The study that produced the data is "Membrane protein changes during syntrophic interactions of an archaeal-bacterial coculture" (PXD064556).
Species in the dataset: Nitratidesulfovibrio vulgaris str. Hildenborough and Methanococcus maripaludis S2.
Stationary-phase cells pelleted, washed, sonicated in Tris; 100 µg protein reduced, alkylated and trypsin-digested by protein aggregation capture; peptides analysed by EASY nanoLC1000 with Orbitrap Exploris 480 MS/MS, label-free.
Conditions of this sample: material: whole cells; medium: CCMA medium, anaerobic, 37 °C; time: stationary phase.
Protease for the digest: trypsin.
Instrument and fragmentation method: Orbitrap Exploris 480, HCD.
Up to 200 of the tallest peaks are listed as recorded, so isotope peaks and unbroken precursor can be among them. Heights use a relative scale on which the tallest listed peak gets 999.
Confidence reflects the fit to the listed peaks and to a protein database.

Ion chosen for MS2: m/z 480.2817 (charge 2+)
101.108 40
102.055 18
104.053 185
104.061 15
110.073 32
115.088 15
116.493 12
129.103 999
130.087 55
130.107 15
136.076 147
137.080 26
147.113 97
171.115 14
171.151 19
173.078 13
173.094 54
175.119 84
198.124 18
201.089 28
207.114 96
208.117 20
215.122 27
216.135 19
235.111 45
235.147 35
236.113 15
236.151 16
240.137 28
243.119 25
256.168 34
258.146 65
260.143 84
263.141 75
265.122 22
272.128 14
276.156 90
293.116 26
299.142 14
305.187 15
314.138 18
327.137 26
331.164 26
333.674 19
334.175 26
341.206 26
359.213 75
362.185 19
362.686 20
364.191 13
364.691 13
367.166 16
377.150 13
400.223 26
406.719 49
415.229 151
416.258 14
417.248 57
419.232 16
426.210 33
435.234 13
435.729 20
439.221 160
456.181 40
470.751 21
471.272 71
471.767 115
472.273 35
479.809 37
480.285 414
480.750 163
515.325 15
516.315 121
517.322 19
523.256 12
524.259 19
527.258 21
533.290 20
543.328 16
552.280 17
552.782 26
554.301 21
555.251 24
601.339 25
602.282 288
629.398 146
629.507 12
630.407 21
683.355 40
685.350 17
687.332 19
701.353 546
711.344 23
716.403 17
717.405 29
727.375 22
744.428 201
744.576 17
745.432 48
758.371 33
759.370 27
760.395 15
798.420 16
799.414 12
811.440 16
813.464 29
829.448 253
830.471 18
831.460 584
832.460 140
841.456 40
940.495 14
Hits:
  KSDIVLER - very strong
Modified residues: none
Chemical formula: C41H74N12O14
Calculated monoisotopic mass: 958.5447 Da
Precursor error: +4.3 ppm
Explained intensity: 24%
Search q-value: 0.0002
Observed mass: 958.549 Da
Residues the ladder does not order: L6-E7
Matched peaks: 175.119 -> y1, 417.248 -> y3, 516.315 -> y4, 629.398 -> y5, 744.428 -> y6, 831.460 -> y7, 216.135 -> b2, 331.164 -> b3, 400.223 -> y3-NH3, 198.124 -> b2-H2O, 314.138 -> b3-NH3, 101.108 -> a1, 471.272 -> prec-H2O²⁺, 471.767 -> prec-NH3²⁺, 102.055 -> Imm-E, 472.273 -> prec-NH3²⁺ 13C, 517.322 -> y4 13C, 630.407 -> y5 13C, 745.432 -> y6 13C, 832.460 -> y7 13C
Apparently also in the isolation window: MKVYYEK (2+), giving 147.113 -> y1, 260.143 -> b2, 276.156 -> y2, 359.213 -> b3, 439.221 -> y3, 602.282 -> y4, 701.353 -> y5, 829.448 -> y6